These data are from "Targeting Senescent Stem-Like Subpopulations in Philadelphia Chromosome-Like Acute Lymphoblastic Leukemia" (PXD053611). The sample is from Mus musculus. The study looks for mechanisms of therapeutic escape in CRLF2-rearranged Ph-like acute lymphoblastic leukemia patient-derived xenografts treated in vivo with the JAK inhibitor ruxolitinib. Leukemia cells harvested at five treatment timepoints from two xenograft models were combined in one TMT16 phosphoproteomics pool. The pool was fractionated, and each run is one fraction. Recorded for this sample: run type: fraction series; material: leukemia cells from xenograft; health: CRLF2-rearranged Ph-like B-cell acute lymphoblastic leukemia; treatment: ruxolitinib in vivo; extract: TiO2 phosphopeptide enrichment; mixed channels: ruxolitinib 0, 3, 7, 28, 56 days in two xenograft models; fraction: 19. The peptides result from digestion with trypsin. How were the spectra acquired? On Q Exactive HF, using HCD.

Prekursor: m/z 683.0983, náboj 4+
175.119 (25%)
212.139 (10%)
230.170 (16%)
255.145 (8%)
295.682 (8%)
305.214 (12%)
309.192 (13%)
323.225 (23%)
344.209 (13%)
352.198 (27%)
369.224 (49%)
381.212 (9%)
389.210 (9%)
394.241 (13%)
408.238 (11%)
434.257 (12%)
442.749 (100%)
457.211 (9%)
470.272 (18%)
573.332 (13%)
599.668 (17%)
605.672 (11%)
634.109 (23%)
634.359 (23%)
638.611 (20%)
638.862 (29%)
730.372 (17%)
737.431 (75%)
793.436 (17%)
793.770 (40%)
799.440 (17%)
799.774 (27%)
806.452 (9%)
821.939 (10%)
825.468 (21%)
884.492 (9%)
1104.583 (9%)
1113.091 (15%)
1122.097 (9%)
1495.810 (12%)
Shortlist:
1. [+304.2071]-ERPQS[+79.9663]PGK[+304.2071]QES[+79.9663]PGITPPR - confident
Error: +1.6 ppm
Intensity explained: 51%
Backbone bonds with an ion: 8 of 17
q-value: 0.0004
Protein match: Proliferation marker protein Ki-67 (Mki67, E9PVX6)
Location: 513-530
Species: Mus musculus
Neutral mass: 2728.364 Da
Order not shown by the fragments: S5-S11, P12-I14
Annotation:
* 175.119 = y1
* 255.145 = y2-NH3
* 295.682 = b2^2+
* 305.214 = intact tag
* 344.209 = b3^2+
* 352.198 = y3-NH3
* 369.224 = y3
* 408.238 = b4^2+
* 434.257 = b1
* 442.749 = b5-H3PO4^2+
* 470.272 = y4
* 573.332 = b2-NH3
* 737.431 = y7
* 806.452 = y8-H3PO4
* 825.468 = y13-H3PO4^2+
* 884.492 = b5-H3PO4